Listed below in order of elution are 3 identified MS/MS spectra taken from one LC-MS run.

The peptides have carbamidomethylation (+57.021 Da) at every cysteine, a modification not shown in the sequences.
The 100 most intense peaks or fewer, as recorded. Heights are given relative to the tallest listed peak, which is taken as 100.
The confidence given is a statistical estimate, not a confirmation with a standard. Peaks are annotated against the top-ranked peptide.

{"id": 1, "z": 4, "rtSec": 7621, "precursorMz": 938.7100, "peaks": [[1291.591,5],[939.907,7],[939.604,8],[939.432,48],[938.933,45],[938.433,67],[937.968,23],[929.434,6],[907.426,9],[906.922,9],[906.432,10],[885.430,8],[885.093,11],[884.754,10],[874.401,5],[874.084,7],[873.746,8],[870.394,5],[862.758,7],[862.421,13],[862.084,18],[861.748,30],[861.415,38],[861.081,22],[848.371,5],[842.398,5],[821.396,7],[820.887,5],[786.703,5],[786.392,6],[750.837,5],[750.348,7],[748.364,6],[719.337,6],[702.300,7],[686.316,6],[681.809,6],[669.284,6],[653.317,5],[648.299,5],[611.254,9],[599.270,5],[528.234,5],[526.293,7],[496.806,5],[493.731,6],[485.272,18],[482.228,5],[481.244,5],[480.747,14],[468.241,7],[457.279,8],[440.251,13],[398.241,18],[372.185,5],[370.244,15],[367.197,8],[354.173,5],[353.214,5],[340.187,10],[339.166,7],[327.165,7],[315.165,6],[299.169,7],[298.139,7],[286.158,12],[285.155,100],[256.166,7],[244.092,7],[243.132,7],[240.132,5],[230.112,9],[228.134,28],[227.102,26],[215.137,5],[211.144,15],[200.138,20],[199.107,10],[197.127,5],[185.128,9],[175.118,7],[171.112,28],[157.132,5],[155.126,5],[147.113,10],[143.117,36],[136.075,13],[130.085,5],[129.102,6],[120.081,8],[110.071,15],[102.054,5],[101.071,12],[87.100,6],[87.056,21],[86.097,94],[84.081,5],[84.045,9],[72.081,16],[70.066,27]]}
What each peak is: y(1) +K (147.113), y(4) +EHL (526.293), y(8) 2+ (480.747), y(12) 2+ (681.809), y(13) 2+ +H (750.348), y(15) 2+ +AL (842.398), y(23) 3+ (861.081), y(24) 3+ +A (884.754), b(2) +GI (171.112), b(3) +N (285.155), b(4) +L (398.241), b(5) +S (485.272), y(1)-H2O (129.102), y(1)-NH3 (130.085), b(5)-NH3 (468.241), a(2) (143.117), a(4) (370.244), a(5) (457.279), internal LA-CO (157.132), internal LA (185.128), internal PE-CO (199.107), internal IN-CO (200.138), internal EI-CO (215.137), internal PE (227.102), internal IN (228.134), internal EI (243.132), internal DQ (244.092), internal APE (298.139), internal NLA (299.169), internal NLS (315.165), internal PEI (340.187), imm P (70.066), imm E-H2O (84.045), imm K-NH3 (84.081), imm L/I (86.097), imm N (87.056), imm Q (101.071), imm E (102.054), imm H (110.071), imm L/I isotope (87.100), b(3) isotope (286.158), y(8) 2+ isotope (481.244), y(23) 3+ isotope (861.415), y(23) 3+ 2nd isotope (861.748), y(23) 3+ 3rd isotope (862.084), y(24) 3+ isotope (885.093), y(24) 3+ 2nd isotope (885.430)
Candidate: GINLSSGDQNLAPEIGMQEIALHSGEEPHAEEHLK as its M+1 isotope (prob. 90%)
Matched intensity: 60%
Backbone bonds with an ion: 12 of 34
Protein: Protein SON (SON, P18583)

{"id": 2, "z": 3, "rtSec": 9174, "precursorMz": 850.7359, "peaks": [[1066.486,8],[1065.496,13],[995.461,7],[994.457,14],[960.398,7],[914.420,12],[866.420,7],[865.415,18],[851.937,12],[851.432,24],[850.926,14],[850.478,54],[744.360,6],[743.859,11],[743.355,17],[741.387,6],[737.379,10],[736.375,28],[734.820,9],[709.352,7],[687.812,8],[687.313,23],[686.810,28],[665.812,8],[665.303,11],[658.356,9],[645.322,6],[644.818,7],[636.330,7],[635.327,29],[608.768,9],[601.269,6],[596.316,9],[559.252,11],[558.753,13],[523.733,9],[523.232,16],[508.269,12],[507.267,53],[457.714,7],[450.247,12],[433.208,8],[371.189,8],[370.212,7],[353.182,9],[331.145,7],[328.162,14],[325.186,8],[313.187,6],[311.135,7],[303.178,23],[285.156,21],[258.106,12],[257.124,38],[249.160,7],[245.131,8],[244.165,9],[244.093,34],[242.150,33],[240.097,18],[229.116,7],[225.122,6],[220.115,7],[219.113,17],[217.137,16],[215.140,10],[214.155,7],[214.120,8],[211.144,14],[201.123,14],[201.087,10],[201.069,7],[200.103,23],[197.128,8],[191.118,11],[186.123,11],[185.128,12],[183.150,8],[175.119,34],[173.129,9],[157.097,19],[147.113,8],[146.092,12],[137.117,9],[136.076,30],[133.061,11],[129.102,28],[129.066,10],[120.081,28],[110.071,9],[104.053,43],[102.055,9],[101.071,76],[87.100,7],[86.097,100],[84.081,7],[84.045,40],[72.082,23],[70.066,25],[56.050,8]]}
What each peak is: y(1) +R (175.119), y(2) +Q (303.178), y(3) +F (450.247), y(4) +G (507.267), y(5) +Q (635.327), y(6) +T (736.375), y(7) +E (865.415), y(7) 2+ (433.208), y(8) +E (994.457), y(9) +A (1065.496), b(1) +[Carbamyl]-L (157.097), b(2) +Q (285.156), b(7) (914.420), b(7) 2+ (457.714), b(8) 2+ +M (523.232), b(9) 2+ +A (558.753), b(11) 2+ +QQ (686.810), b(12) 2+ +L (743.355), y(11)-H2O 2+ (644.818), a(1) (129.102), internal QLA (313.187), internal AQQ (328.162), internal QMA (331.145), internal QQL (370.212), imm E-H2O (84.045), imm K-NH3 (84.081), imm L/I (86.097), imm Q (101.071), imm E (102.055), imm M (104.053), imm F (120.081), imm L/I isotope (87.100), y(4) isotope (508.269), b(8) 2+ isotope (523.733), b(9) 2+ isotope (559.252), y(5) isotope (636.330), y(11)-H2O 2+ isotope (645.322), b(11) 2+ isotope (687.313), b(11) 2+ 2nd isotope (687.812), y(6) isotope (737.379), b(12) 2+ isotope (743.859), b(12) 2+ 2nd isotope (744.360), y(7) isotope (866.420), y(8) isotope (995.461)
Candidate: [Carbamyl]-LQEDKEQMAQQLAEETQGFQR (prob. 99%)
Precursor mass error: +1.7 ppm
Matched intensity: 54%
Backbone bonds with an ion: 15 of 20
Protein: Plectin (PLEC, Q15149)

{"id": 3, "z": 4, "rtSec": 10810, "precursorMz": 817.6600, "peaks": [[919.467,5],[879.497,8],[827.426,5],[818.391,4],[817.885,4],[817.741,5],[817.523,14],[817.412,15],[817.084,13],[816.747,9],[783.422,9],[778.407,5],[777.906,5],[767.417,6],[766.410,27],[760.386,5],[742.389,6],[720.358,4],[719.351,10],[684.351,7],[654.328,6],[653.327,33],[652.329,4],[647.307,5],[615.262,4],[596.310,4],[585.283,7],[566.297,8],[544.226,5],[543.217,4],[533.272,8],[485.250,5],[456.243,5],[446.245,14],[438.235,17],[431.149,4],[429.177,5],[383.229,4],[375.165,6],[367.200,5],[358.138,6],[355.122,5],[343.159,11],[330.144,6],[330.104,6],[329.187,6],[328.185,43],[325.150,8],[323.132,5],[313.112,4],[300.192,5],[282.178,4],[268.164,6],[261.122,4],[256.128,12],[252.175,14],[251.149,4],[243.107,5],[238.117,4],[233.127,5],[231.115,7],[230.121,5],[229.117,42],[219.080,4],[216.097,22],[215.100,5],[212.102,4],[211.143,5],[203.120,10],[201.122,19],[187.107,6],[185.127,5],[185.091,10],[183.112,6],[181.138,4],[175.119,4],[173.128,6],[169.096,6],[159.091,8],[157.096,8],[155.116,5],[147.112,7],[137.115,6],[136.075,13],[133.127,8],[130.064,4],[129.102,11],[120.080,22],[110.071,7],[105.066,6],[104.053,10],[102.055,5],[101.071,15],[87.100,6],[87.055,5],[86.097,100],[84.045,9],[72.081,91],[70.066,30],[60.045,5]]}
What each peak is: y(1) +K (147.112), y(4) +PAM (446.245), y(5) +S (533.272), y(6) +W (719.351), y(8) +SL (919.467), b(2) +LD (229.117), b(3) +V (328.185), y(1)-H2O (129.102), y(2)-NH3 (261.122), a(2) (201.122), a(3) (300.192), internal SP-CO (157.096), internal PA (169.096), internal SP (185.091), internal VS (187.107), internal VM-CO (203.120), internal NP (212.102), internal DV (215.100), internal SQ (216.097), internal MS (219.080), internal VM (231.115), internal SPA-H2O (238.117), internal QN (243.107), internal IH (251.149), internal SPA (256.128), internal NPY (375.165), imm S (60.045), imm P (70.066), imm V (72.081), imm Q-NH3 (84.045), imm L/I (86.097), imm N (87.055), imm Q (101.071), imm M (104.053), imm H (110.071), imm Y (136.075), imm W (159.091), imm L/I isotope (87.100), b(2) isotope (230.121), b(3) isotope (329.187), y(6) isotope (720.358)
Candidate: LDVMSQNPYNAVIHLGHSNGTVSLWSPAMK as its M+1 isotope (prob. 85%); alternatively anything else (prob. 15%)
Matched intensity: 58%
Backbone bonds with an ion: 7 of 29
Protein: WD repeat-containing protein 46 (WDR46, O15213)

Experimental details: Sampled organism(s): Homo sapiens. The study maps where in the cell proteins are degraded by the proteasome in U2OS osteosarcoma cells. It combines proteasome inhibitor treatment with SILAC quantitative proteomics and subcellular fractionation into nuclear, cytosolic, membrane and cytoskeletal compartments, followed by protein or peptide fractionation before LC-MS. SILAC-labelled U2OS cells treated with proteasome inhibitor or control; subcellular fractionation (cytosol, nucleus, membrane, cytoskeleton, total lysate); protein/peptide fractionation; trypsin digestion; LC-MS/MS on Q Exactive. Experimental condition: strain: U2OS; material: cells; method: SILAC labelling, Q Exactive. enzyme=trypsin. The technique used to fragment the peptides was HCD.